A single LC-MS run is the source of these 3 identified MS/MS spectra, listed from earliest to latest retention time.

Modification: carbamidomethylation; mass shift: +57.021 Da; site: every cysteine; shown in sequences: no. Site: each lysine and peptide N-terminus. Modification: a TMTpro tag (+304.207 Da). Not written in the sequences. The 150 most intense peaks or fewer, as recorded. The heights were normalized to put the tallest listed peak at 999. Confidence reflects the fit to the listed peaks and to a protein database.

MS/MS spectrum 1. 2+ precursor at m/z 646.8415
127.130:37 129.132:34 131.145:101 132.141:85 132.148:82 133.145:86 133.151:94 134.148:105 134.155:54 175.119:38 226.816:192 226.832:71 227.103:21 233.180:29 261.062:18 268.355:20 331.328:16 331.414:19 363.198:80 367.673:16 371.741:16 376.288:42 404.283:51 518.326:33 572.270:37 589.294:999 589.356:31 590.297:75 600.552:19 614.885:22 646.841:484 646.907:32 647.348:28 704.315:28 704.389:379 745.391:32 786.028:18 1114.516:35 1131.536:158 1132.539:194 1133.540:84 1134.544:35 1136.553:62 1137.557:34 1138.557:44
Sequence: VNADPESTR - 0.95
Bond coverage: 6 of 8
Stretches of unproven order: P5-E6, S7-T8
Identified fragments:
127.13 → reporter ion
129.13 → reporter ion
131.15 → reporter ion
132.14 → reporter ion
132.15 → reporter ion
133.15 → reporter ion
133.15 → reporter ion
134.15 → reporter ion
134.16 → reporter ion
175.12 → y1
227.10 → PE internal
363.20 → y3
376.29 → a1
404.28 → b1
518.33 → b2
572.27 → y5-NH3
589.29 → y5
590.30 → y5 iso1
646.84 → precursor 2+
647.35 → precursor 2+ iso1
704.32 → y6
704.39 → b4

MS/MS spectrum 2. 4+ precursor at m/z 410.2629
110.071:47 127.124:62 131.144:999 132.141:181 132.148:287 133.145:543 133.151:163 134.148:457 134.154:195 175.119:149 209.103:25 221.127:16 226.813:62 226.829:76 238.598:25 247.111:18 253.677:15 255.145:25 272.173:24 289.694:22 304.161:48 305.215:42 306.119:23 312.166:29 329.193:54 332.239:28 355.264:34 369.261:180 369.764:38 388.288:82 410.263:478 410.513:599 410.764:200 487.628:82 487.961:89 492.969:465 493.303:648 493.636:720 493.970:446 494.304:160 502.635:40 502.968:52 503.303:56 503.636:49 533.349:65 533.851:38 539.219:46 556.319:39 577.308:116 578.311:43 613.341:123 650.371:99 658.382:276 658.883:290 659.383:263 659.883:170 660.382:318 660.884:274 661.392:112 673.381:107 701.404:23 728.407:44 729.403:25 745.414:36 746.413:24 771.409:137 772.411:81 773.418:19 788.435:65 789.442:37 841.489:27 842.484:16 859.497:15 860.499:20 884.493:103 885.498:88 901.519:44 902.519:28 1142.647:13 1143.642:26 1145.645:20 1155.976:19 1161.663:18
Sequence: KISAGIRER - 0.98
Bond coverage: 6 of 8
Stretches of unproven order: A4-G5, I6-R7
Identified fragments:
127.12 → reporter ion
131.14 → reporter ion
132.14 → reporter ion
132.15 → reporter ion
133.15 → reporter ion
133.15 → reporter ion
134.15 → reporter ion
134.15 → reporter ion
175.12 → y1
304.16 → y2
305.22 → whole tag
369.26 → b1 2+
369.76 → b1 2+ iso1
410.26 → precursor 4+
410.51 → precursor 4+ iso1
410.76 → precursor 4+ iso2
533.35 → b5 2+
533.85 → b5 2+ iso1
556.32 → y4-NH3
613.34 → y5-NH3
701.40 → y6
771.41 → y7-NH3
772.41 → y7-NH3 iso1
773.42 → y7-NH3 iso2
788.44 → y7
789.44 → y7 iso1
884.49 → y8-NH3
885.50 → y8-NH3 iso1
901.52 → y8
902.52 → y8 iso1

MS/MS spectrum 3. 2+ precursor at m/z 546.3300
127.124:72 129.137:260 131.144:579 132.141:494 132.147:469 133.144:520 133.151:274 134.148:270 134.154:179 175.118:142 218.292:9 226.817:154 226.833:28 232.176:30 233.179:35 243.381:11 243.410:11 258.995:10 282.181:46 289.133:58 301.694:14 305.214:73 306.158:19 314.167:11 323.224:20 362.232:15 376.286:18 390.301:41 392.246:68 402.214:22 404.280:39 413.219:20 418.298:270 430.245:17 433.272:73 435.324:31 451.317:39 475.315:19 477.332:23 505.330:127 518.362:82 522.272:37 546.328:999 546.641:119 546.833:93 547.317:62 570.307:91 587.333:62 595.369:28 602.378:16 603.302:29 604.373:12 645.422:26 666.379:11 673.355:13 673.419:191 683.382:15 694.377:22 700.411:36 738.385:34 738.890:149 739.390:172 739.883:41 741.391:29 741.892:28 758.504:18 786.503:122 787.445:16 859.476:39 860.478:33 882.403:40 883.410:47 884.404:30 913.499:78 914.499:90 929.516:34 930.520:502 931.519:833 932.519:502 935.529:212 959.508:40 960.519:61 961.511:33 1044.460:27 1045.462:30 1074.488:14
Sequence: SLPALMR - 0.90
Bond coverage: 6 of 6
Stretches of unproven order: none
Identified fragments:
127.12 → reporter ion
129.14 → reporter ion
131.14 → reporter ion
132.14 → reporter ion
132.15 → reporter ion
133.14 → reporter ion
133.15 → reporter ion
134.15 → reporter ion
134.15 → reporter ion
175.12 → y1
282.18 → LPA internal
289.13 → y2-NH3
305.21 → whole tag
306.16 → y2
392.25 → b1
402.21 → y3-NH3
413.22 → PALM internal
477.33 → a2
505.33 → b2
546.33 → precursor 2+
546.83 → precursor 2+ iso1
570.31 → y5-NH3
587.33 → y5
602.38 → b3
645.42 → a4
673.42 → b4
700.41 → y6
758.50 → a5
786.50 → b5

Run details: Protease used: trypsin. The instrument used was Orbitrap Fusion Lumos.